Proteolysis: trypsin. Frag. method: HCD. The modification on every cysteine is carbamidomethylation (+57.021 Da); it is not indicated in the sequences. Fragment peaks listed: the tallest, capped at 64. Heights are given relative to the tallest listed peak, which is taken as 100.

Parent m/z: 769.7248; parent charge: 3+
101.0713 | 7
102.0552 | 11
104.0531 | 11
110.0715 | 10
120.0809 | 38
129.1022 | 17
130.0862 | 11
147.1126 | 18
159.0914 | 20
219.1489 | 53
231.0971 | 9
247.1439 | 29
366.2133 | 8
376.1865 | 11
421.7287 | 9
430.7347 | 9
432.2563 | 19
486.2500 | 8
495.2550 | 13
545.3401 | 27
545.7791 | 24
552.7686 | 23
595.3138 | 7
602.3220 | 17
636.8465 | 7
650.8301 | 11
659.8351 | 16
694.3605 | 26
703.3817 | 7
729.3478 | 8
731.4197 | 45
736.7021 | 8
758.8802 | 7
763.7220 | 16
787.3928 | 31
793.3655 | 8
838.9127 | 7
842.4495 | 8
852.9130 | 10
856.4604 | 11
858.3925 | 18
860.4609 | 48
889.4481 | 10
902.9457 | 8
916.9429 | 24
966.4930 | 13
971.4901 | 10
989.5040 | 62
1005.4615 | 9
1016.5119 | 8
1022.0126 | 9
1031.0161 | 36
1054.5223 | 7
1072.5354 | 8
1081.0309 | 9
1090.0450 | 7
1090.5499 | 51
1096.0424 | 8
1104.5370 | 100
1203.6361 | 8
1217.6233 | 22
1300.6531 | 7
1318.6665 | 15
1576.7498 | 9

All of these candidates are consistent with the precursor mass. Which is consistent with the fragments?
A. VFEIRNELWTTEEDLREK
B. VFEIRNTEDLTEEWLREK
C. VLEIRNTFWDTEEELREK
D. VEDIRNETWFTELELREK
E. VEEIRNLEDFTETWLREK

VFEIRNTEDLTEEWLREK, candidate B. Looking at matched b and y ions, we get 10 for A, 25 for B, 6 for C, 6 for D and 9 for E.

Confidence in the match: 99%
Peak annotations: 102.0552 [imm. E] | 120.0809 [imm. F] | 129.1022 [y1-H2O] | 130.0862 [y1-NH3] | 147.1126 [y1] | 159.0914 [imm. W] | 219.1489 [a2] | 231.0971 [int(TE)] | 247.1439 [b2] | 366.2133 [y5++] | 376.1865 [b3] | 421.7287 [b7-H2O++] | 430.7347 [b7++] | 432.2563 [y3] | 486.2500 [b8-H2O++] | 495.2550 [b8++] | 545.3401 [y4] | 545.7791 [y8++] | 552.7686 [b9++] | 602.3220 [y9++] | 650.8301 [b11-H2O++] | 659.8351 [b11++] | 731.4197 [y5] | 736.7021 [y17+++] | 763.7220 [p-H2O+++] | 842.4495 [b7-H2O] | 860.4609 [b7] | 966.4930 [y15++] | 971.4901 [b8-H2O] | 989.5040 [b8] | 1016.5119 [b16++] | 1022.0126 [y16-H2O++] | 1031.0161 [y16++] | 1072.5354 [y8-H2O] | 1081.0309 [b17++] | 1090.5499 [y8] | 1096.0424 [y17-NH3++] | 1104.5370 [b9] | 1203.6361 [y9] | 1217.6233 [b10] | 1300.6531 [b11-H2O] | 1318.6665 [b11] | 1576.7498 [b13]